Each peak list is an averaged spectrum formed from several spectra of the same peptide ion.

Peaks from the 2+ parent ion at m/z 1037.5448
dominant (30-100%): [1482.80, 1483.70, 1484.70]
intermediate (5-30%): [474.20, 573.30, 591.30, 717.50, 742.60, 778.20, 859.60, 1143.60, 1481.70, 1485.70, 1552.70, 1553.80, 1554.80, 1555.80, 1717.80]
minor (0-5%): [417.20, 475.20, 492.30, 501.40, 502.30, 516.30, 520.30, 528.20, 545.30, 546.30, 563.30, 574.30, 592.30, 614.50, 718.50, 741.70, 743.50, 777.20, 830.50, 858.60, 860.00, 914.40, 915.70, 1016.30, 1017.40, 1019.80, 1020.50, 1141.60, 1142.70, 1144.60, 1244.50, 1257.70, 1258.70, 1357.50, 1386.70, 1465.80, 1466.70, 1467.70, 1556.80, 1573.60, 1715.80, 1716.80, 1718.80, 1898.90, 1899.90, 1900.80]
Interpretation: VGSIYAPENCPILCINLVR
Confidence: high
Modified residues: none | Order not fixed by the main ion series: V1-I4, P7-E8, C10-I12, N16-R19
Assigned peaks: 492.30 [a5], 501.40 [y4], 520.30 [b5], 563.30 [a6], 573.30 [b6-H2O], 591.30 [b6], 592.30 [b6 13C], 614.50 [y5], 717.50 [y6], 718.50 [y6 13C], 742.60 [y13^2], 830.50 [y7], 859.60 [y15^2], 914.40 [b9-NH3], 1016.30 [b10-H2O], 1017.40 [b10-NH3], 1143.60 [y10], 1144.60 [y10 13C], 1244.50 [b12], 1257.70 [y11], 1258.70 [y11 13C], 1465.80 [y13-H2O], 1466.70 [y13-NH3], 1467.70 [y13-NH3 13C], 1483.70 [y13], 1484.70 [y13 13C], 1554.80 [y14], 1717.80 [y15], 1718.80 [y15 13C]

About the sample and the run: Material from Gallus gallus was analysed. Fragmentation type: CID. Expect fragment mass errors of up to 0.5 m/z.